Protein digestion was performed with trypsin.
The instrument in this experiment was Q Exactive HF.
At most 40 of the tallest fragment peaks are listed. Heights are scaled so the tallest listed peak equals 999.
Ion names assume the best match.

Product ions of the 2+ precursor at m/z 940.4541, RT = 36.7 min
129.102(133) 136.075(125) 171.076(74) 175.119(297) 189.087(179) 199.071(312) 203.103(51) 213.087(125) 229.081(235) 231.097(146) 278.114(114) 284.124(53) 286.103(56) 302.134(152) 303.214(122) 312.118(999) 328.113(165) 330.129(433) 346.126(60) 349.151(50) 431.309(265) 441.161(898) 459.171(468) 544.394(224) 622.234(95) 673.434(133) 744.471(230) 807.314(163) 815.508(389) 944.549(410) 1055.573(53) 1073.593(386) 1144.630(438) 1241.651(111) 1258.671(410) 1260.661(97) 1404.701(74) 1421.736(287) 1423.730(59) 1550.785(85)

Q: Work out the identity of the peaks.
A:
mz,ion
136.08,Y immonium
175.12,y1
203.10,int TE-CO
213.09,int TE-H2O
229.08,b2
231.10,int TE
278.11,int YN
302.13,a3
303.21,y2
312.12,b3-H2O
328.11,int DTE-H2O
330.13,b3
346.13,int DTE
349.15,int YNA
431.31,y3
441.16,b4-H2O
459.17,b4
544.39,y4
622.23,b5
673.43,y5
744.47,y6
807.31,b7
815.51,y7
944.55,y8
1055.57,y9-H2O
1073.59,y9
1144.63,y10
1241.65,y11-NH3
1258.67,y11
1404.70,y12-NH3
1421.74,y12
1550.79,y13

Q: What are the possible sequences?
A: [+42.0106]-ADTEYNAEEAAEIKKR, probability 0.99